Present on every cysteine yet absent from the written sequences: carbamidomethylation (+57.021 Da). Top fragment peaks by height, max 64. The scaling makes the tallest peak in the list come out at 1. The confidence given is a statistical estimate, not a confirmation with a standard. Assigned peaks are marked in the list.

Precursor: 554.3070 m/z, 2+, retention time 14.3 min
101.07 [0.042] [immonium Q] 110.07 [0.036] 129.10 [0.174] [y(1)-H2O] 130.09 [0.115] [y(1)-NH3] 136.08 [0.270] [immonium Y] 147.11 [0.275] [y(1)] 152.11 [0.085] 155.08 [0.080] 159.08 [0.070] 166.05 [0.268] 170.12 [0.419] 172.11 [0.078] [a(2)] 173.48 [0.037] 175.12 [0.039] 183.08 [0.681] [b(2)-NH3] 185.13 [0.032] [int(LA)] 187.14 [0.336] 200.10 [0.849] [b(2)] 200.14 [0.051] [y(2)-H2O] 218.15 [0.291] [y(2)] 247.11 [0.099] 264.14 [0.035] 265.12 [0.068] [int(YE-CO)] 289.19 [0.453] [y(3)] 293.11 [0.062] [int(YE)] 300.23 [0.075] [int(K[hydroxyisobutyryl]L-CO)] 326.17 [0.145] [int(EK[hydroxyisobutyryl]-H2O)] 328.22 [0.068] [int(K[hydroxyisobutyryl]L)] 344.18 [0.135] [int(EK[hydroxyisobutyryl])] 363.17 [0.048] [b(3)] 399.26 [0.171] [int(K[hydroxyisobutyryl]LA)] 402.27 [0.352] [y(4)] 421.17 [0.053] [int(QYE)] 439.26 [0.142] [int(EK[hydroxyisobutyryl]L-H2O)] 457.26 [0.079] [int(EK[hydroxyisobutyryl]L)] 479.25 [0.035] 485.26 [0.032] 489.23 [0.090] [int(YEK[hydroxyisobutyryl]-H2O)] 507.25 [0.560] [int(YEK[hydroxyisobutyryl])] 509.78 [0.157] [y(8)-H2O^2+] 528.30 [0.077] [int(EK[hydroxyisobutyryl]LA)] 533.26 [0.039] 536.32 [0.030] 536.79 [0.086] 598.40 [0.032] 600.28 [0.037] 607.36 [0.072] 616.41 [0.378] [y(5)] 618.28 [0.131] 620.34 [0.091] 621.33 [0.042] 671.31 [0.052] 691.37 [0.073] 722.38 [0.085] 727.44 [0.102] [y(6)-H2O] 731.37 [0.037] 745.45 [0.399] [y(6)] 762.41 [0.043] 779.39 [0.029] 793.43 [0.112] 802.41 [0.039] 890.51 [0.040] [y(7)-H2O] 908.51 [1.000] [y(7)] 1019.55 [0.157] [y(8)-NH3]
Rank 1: AQYEK[hydroxyisobutyryl]LAAK (0.90)
Elemental formula: C50H82N12O16; Calculated monoisotopic mass: 1106.5972 Da; Bond coverage: 7 of 8; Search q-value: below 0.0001; Order taken from the database: A1-Q2

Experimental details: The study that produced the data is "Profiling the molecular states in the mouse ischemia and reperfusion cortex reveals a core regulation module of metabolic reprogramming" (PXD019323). Organism(s): Mus musculus. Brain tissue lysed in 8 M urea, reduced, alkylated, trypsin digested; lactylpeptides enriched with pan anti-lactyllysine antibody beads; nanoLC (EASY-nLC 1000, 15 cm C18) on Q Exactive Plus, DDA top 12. The digest was prepared with trypsin. The spectra come from Q Exactive Plus, and fragmentation was by HCD.